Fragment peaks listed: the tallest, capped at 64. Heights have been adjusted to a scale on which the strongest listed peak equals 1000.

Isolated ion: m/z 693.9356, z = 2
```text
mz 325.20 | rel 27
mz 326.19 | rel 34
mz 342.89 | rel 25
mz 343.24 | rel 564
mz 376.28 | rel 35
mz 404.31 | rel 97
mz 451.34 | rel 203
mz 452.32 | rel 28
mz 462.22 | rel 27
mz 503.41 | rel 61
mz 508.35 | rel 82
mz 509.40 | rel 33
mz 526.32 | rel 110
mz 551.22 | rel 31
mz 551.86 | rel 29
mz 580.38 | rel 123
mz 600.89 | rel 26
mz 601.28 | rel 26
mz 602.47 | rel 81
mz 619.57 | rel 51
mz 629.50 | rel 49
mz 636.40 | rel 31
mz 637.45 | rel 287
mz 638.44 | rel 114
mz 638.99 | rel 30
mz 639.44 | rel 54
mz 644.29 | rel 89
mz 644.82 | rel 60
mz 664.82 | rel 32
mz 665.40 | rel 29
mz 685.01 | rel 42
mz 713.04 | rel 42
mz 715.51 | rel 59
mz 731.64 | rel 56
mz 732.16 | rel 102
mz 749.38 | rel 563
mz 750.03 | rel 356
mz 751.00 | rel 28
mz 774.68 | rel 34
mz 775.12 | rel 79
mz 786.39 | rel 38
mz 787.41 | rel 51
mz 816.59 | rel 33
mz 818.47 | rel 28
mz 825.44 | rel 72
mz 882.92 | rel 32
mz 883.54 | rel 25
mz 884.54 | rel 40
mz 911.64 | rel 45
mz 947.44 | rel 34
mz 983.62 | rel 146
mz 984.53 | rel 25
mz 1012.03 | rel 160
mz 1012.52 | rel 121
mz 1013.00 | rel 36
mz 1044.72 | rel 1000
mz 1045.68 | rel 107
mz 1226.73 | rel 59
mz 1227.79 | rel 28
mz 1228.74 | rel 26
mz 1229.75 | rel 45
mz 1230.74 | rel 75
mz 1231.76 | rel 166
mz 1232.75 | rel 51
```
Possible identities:
  (tmtpro)-VVVLTIDPAR: confident
Modifications: a TMTpro tag on the N-terminus
Elemental formula: C57[13C]7H112N14[15N]2O17
Precursor error: -0.0 ppm
Share of listed intensity explained: 38%
Cleavages seen: 6 of 9
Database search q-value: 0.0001
Protein match: Arsenical pump-driving ATPase (KY5_4332c, A0A291QC27)
Species: Streptomyces formicae
Neutral mass: 1385.857 Da
Order taken from the database: I6-D7, P8-R10
Fragment matches: 325.20 y3-H2O, 326.19 y3-NH3, 343.24 y3, 376.28 a1, 404.31 b1, 503.41 b2, 602.47 b3, 685.01 precursor-H2O++, 715.51 b4, 816.59 b5, 884.54 y8, 911.64 b6-H2O, 983.62 y9, 984.53 y9 M+1, 1044.72 b7, 1045.68 b7 M+1

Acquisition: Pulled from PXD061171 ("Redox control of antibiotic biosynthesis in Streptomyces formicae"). The origin of the sample is Streptomyces formicae. The sample: material: whole-cell biomass; medium: SFM agar; time: 5 days growth. Digest: trypsin. Instrument and fragmentation method: Orbitrap Eclipse, CID. Low-resolution MS/MS; allow 0.5 m/z on fragment masses.